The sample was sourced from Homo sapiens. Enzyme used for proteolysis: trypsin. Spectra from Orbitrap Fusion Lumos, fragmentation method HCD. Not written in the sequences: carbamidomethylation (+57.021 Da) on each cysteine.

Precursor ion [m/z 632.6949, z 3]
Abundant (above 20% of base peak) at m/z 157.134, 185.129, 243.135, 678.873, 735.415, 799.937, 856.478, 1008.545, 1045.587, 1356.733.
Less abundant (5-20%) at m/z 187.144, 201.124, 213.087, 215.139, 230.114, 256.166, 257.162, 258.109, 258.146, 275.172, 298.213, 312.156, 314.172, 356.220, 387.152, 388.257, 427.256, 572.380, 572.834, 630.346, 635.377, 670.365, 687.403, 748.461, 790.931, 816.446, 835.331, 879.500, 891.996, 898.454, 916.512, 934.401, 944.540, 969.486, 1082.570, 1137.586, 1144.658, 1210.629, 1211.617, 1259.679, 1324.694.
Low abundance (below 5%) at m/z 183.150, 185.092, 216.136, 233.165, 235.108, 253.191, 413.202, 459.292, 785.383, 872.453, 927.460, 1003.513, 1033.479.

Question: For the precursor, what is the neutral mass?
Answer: 1895.063 Da, obtained as 3 × (m/z − 1.00728).

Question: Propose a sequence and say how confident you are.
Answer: LALELPDVTKEDLAIQK 99%

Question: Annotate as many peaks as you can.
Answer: 678.873 (y12++), 185.129 (b2+), 735.415 (y13++), 157.134 (a2+), 1356.733 (y12+), 243.135 (int. LE), 856.478 (y15++), 799.937 (y14++), 1045.587 (y9+), 215.139 (int. LE-CO), 891.996 (y16++), 314.172 (int. ALE), 213.087 (int. PD), 275.172 (y2+), 258.146 (y2-NH3+), 816.446 (y7+), 790.931 (y14-H2O++), 427.256 (b4+), 944.540 (y8+), 572.380 (y5+), 1324.694 (b12+), 257.162 (y2-H2O+), 1259.679 (y11+), 298.213 (b3+), 388.257 (y3+), 1144.658 (y10+), 356.220 (int. LEL), 312.156 (int. PDV), 572.834 (y10++), 630.346 (y11++), 201.124 (int. VT), 687.403 (y6+), 459.292 (y4+), 185.092 (int. PD-CO), 413.202 (int. PDVT)

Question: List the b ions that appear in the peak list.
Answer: b2, b3, b4 and b12.

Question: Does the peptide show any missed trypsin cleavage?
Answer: Uncut after K10; total 1.